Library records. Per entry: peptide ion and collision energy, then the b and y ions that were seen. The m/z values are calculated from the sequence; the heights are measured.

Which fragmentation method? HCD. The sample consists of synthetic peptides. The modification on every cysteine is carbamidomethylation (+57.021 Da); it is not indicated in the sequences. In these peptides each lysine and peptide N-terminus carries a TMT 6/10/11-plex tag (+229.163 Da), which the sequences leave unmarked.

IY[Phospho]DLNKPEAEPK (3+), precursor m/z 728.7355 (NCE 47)
343.254 (int. 29) b1+
376.276 (int. 21) y1+
473.328 (int. 100) y2+
586.284 (int. 8) b2+
602.371 (int. 5) y3+
628.884 (int. 1) y7++
643.352 (int. 4) b6++
673.408 (int. 8) y4+
685.906 (int. 1) y8++
701.311 (int. 33) b3+
756.399 (int. 3) b8++
802.451 (int. 4) y5+
814.395 (int. 5) b4+
899.504 (int. 14) y6+
928.438 (int. 11) b5+

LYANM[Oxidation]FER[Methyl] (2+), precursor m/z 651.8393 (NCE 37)
189.135 (int. 100) y1+
318.177 (int. 6) y2+
343.254 (int. 59) b1+
465.246 (int. 8) y3+
506.318 (int. 25) b2+
577.355 (int. 23) b3+
691.398 (int. 32) b4+
797.361 (int. 1) y6+
838.433 (int. 6) b5+
960.424 (int. 3) y7+
985.501 (int. 2) b6+
1114.544 (int. 2) b7+

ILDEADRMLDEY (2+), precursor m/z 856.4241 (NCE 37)
182.081 (int. 4) y1+
343.254 (int. 36) b1+
456.338 (int. 15) b2+
521.790 (int. 18) b7++
571.365 (int. 65) b3+
587.310 (int. 5) b8++
643.852 (int. 5) b9++
700.408 (int. 30) b4+
701.366 (int. 100) b10++
765.887 (int. 17) b11++
771.445 (int. 18) b5+
826.376 (int. 48) y6+
886.472 (int. 36) b6+
1012.440 (int. 17) y8+
1141.483 (int. 46) y9+
1173.614 (int. 4) b8+
1256.510 (int. 22) y10+
1369.594 (int. 39) y11+

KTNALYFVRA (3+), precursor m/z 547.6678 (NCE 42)
246.156 (int. 9) y2+
294.218 (int. 11) b1++
344.742 (int. 8) b2++
345.224 (int. 7) y3+
401.763 (int. 52) b3++
437.282 (int. 78) b4++
492.293 (int. 12) y4+
493.824 (int. 100) b5++
575.355 (int. 46) b6++
587.428 (int. 4) b1+
648.889 (int. 8) b7++
655.356 (int. 13) y5+
698.424 (int. 7) b8++
768.440 (int. 9) y6+
802.519 (int. 3) b3+
839.477 (int. 6) y7+
873.556 (int. 3) b4+
953.520 (int. 4) y8+
986.640 (int. 4) b5+
1054.568 (int. 8) y9+
1149.703 (int. 2) b6+

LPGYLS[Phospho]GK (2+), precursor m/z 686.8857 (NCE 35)
343.254 (int. 100) b1+
376.276 (int. 8) y1+
433.297 (int. 17) y2+
440.307 (int. 2) b2+
497.328 (int. 3) b3+
515.762 (int. 4) y7++
600.296 (int. 2) y3+
660.392 (int. 5) b4+
773.476 (int. 2) b5+
1030.517 (int. 3) y7+

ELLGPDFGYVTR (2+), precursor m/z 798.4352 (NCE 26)
175.119 (int. 12) y1+
359.213 (int. 28) b1+
472.297 (int. 30) b2+
585.381 (int. 47) b3+
595.320 (int. 5) y5+
642.402 (int. 13) b4+
742.388 (int. 100) y6+
854.482 (int. 82) b6+
954.468 (int. 13) y8+
1001.551 (int. 3) b7+
1011.489 (int. 46) y9+
1058.572 (int. 8) b8+
1124.573 (int. 21) y10+
1221.635 (int. 9) b9+
1237.658 (int. 19) y11+
1320.704 (int. 6) b10+
1421.751 (int. 7) b11+

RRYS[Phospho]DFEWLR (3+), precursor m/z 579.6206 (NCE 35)
175.119 (int. 100) y1+
271.690 (int. 16) b2++
288.203 (int. 10) y2+
353.222 (int. 6) b3++
386.271 (int. 4) b1+
474.282 (int. 39) y3+
494.234 (int. 13) b5++
603.325 (int. 17) y4+
632.290 (int. 14) b7++
750.393 (int. 81) y5+
865.420 (int. 11) y6+

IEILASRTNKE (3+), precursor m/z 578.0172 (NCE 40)
148.060 (int. 64) y1+
343.254 (int. 64) b1+
472.297 (int. 100) b2+
505.318 (int. 27) y2+
506.821 (int. 18) b7++
517.793 (int. 9) y7++
574.335 (int. 18) y8++
585.381 (int. 82) b3+
619.361 (int. 27) y3+
630.877 (int. 27) y9++
695.399 (int. 36) y10++
698.465 (int. 45) b4+
720.409 (int. 36) y4+
769.502 (int. 18) b5+

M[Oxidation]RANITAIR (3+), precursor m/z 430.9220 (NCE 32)
175.119 (int. 87) y1+
230.648 (int. 3) y4++
267.157 (int. 4) b2++
287.190 (int. 2) y5++
288.203 (int. 10) y2+
359.240 (int. 49) y3+
359.697 (int. 2) b4++
377.206 (int. 2) b1+
457.780 (int. 54) y8++
460.288 (int. 100) y4+
466.763 (int. 12) b6++
502.281 (int. 21) b7++
558.823 (int. 4) b8++
573.372 (int. 23) y5+
687.415 (int. 10) y6+
758.452 (int. 14) y7+
1003.556 (int. 3) b7+

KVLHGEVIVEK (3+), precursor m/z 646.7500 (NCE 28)
294.218 (int. 2) b1++
343.752 (int. 9) b2++
376.276 (int. 30) y1+
400.294 (int. 35) b3++
468.823 (int. 50) b4++
497.334 (int. 20) b5++
505.318 (int. 31) y2+
561.855 (int. 84) b6++
570.335 (int. 13) y8++
587.428 (int. 2) b1+
604.387 (int. 53) y3+
611.390 (int. 100) b7++
667.932 (int. 87) b8++
686.497 (int. 4) b2+
717.471 (int. 66) y4+
781.987 (int. 11) b10++
799.581 (int. 8) b3+
816.539 (int. 13) y5+
945.582 (int. 5) y6+
1002.603 (int. 16) y7+
1139.662 (int. 6) y8+